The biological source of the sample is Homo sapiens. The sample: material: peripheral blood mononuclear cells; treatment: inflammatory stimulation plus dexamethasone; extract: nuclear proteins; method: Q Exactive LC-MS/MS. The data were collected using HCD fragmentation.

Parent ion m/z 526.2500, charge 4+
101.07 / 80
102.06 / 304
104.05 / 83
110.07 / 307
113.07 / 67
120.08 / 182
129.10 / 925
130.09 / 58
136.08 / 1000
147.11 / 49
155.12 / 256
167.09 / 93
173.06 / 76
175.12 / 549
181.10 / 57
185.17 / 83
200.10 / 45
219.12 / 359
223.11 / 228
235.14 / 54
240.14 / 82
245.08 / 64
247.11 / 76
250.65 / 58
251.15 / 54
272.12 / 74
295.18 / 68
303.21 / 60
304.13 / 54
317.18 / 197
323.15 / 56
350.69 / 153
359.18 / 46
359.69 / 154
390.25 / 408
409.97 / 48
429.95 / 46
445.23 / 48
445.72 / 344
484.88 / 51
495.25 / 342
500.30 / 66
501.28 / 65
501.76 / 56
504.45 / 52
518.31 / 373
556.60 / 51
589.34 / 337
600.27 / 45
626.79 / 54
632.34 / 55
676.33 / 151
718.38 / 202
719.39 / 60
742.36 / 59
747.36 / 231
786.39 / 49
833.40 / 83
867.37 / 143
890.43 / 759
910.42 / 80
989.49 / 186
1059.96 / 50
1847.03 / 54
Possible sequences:
1. M[Oxidation]VGMGQKDSYVGDEAQSKR (0.90)
Modifications: oxidation on M1
Elemental formula: C85H140N26O32S2
Precursor mass error: +6.7 ppm
Intensity explained: 62%
Measured neutral mass: 2100.971 Da
Peak identities:
- 175.12: y1
- 303.21: y2
- 390.25: y3
- 518.31: y4
- 589.34: y5
- 295.18: y5^2
- 718.38: y6
- 359.69: y6^2
- 240.14: y6^3
- 833.40: y7
- 890.43: y8
- 445.72: y8^2
- 989.49: y9
- 495.25: y9^2
- 556.60: y15^3
- 247.11: b2
- 304.13: b3
- 500.30: y4-H2O
- 501.28: y4-NH3
- 250.65: y4-H2O^2
- 251.15: y4-NH3^2
- 350.69: y6-H2O^2
- 219.12: a2
- 173.06: GD internal
- 200.10: AQ internal
- 245.08: DE internal
- 272.12: VGD internal
- 101.07: immonium Q
- 102.06: immonium E
- 104.05: immonium M
- 136.08: immonium Y